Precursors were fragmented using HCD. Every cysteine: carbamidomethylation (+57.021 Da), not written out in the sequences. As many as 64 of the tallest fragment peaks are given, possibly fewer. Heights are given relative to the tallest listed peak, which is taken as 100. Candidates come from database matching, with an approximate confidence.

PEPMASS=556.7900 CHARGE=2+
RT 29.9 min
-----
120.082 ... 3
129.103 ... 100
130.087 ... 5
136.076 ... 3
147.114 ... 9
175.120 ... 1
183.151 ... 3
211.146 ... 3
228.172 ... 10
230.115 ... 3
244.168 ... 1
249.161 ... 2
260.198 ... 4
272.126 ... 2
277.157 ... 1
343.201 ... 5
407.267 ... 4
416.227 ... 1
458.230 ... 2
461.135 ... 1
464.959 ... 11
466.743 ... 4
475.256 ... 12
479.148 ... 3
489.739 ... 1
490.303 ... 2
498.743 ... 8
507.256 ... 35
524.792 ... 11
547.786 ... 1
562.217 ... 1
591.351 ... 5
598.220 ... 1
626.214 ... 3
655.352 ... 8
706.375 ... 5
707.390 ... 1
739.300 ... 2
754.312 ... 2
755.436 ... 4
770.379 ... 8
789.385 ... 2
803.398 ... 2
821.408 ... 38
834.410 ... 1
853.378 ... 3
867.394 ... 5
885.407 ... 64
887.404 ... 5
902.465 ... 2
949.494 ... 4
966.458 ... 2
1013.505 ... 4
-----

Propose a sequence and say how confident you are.
1. VKDDTM[+15.9949]FLK (99%)

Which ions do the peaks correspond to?
120.082 Imm-F | 129.103 y1-H2O | 130.087 y1-NH3 | 147.114 y1 | 211.146 b2-NH3 | 228.172 b2 | 260.198 y2 | 343.201 b3 | 407.267 y3 | 458.230 b4 | 475.256 y8-CH4SO²⁺ | 479.148 int. DDTM[+15.9949] | 490.303 y4-CH4SO | 498.743 y8-NH3²⁺ | 507.256 y8²⁺ | 524.792 precursor-CH4SO²⁺ | 547.786 precursor-H2O²⁺ | 591.351 y5-CH4SO | 655.352 y5 | 770.379 y6 | 789.385 b7-CH4SO | 821.408 y7-CH4SO | 853.378 b7 | 867.394 y7-H2O | 885.407 y7 | 902.465 b8-CH4SO | 966.458 b8 | 1013.505 y8

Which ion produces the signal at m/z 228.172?
The ion b2 accounts for m/z 228.172: the first 2 residues (VK), charge 1+.

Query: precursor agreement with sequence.
A theoretical m/z of 556.7864 puts the error at +6.4 ppm.